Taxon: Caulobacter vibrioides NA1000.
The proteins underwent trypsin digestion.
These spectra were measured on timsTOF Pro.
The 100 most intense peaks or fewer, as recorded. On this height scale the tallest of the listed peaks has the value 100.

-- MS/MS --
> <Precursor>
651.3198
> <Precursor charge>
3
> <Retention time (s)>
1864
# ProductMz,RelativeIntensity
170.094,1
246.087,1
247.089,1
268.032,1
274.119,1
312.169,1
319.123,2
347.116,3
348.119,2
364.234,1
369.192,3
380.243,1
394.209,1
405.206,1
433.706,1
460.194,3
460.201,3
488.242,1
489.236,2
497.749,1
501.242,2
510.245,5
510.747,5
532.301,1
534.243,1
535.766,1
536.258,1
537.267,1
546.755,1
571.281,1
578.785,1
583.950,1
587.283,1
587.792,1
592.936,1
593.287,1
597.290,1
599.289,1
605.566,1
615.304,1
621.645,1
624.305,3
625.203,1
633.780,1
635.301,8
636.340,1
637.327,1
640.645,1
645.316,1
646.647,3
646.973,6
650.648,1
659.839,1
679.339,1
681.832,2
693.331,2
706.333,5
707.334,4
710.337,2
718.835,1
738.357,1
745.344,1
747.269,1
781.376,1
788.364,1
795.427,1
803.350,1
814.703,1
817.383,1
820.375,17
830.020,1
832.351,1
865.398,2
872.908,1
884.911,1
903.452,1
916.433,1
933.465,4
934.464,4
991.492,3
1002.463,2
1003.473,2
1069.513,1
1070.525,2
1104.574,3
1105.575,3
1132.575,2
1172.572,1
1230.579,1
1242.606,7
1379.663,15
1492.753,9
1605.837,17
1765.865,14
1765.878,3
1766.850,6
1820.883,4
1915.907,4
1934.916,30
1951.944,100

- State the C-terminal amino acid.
  Arginine, symbol R.

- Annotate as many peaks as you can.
  319.123  a2
347.116  b2
364.234  int(LIH)
405.206  y3
460.201  b3
501.242  b8-18^2+
510.245  b8^2+
510.747  b8^2+ isotope
534.243  y4
535.766  y9^2+
615.304  b10-17^2+
635.301  y5
645.316  precursor-18^3+
681.832  y12-17^2+
706.333  y6
707.334  y6 isotope
710.337  b5
738.357  y13-17^2+
781.376  b6
803.350  y7-17
820.375  y7
916.433  y8-17
933.465  y8
934.464  y8 isotope
1070.525  y9
1104.574  a9
1105.575  a9 isotope
1132.575  b9
1242.606  y11
1379.663  y12
1492.753  y13
1605.837  y14
1765.865  y15
1951.944  precursor

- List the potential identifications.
  WC[Carbamidomethyl]LIHATHINATETER
Probability correct: 0.99

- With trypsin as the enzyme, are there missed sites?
  Zero missed sites.

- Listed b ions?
  b2, b3, b5, b6, b8 and b9.

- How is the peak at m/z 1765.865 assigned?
  m/z 1765.865 represents y15, namely the last 15 residues (CLIHATHINATETER), charge 1+.

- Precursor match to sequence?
  The calculated m/z equals 651.3196; accordingly, the error equals +0.3 ppm.